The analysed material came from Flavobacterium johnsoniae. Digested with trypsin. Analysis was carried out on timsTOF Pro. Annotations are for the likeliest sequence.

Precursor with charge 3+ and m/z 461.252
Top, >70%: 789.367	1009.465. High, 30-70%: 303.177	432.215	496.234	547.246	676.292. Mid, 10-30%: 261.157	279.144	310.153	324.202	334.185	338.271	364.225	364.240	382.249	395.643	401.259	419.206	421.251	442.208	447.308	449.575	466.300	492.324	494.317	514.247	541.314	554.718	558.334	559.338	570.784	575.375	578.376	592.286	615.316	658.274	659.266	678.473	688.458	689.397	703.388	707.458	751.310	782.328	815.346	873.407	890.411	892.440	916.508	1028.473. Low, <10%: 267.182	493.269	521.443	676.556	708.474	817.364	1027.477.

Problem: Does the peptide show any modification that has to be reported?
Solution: Modifications to report: none.

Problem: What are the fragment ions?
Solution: y2 = 303.177 | y3 = 432.215 | b4 = 492.324 | y8++ = 514.247 | y4 = 547.246 | y9++ = 570.784 | b5-H2O = 575.375 | y5-H2O = 658.274 | y5-NH3 = 659.266 | y5 = 676.292 | b6-H2O = 688.458 | y6 = 789.367 | y7-NH3 = 873.407 | y7 = 890.411 | y8-H2O = 1009.465 | y8 = 1027.477

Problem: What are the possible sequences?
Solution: KIIHTLEDEQR
Posterior probability: 0.99

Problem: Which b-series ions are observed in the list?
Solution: b4.